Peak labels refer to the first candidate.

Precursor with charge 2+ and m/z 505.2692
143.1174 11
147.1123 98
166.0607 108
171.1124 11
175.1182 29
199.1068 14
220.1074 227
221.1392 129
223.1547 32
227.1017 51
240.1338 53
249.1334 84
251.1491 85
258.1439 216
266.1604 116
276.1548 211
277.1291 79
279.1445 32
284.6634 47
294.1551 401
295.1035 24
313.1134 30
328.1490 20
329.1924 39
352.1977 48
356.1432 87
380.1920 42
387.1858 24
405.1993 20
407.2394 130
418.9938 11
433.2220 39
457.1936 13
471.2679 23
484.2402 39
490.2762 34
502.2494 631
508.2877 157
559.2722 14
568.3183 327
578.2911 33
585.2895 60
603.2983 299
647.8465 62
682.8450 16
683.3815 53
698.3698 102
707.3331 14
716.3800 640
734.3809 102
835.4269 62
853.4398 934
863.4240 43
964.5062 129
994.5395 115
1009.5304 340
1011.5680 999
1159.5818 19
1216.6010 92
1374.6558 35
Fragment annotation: 147.1123 y1 | 276.1548 y2 | 405.1993 y3 | 502.2494 y4 | 603.2983 y5 | 716.3800 y6 | 853.4398 y7 | 294.1551 b2 | 407.2394 b3 | 508.2877 b4 | 734.3809 b6 | 863.4240 b7 | 258.1439 y2-H2O | 387.1858 y3-H2O | 484.2402 y4-H2O | 585.2895 y5-H2O | 698.3698 y6-H2O | 835.4269 y7-H2O | 490.2762 b4-H2O | 266.1604 a2 | 1009.5304 parent | 171.1124 internal TP-CO | 199.1068 internal TP | 223.1547 internal HL-CO | 227.1017 internal PE | 251.1491 internal HL | 328.1490 internal TPE | 352.1977 internal HLT | 356.1432 internal PEE | 457.1936 internal TPEE
Interpretation: (cam)-VHLTPEEK, 0.90
Molecular formula: C44H72N12O15; Calculated monoisotopic mass: 1008.5240 Da; Error: -0.2 ppm; Explained intensity: 63%; Bond coverage: 7 of 7; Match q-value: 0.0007; Measured neutral mass: 1008.524 Da; Stretches of unproven order: none

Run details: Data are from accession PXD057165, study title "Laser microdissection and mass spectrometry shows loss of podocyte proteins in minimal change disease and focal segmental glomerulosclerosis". The biological source of the sample is Homo sapiens. Experimental condition: material: kidney glomeruli (laser-microdissected, FFPE biopsy); clinical group: control (time zero kidney transplant). Protein cleavage by trypsin. Data were collected on Q Exactive.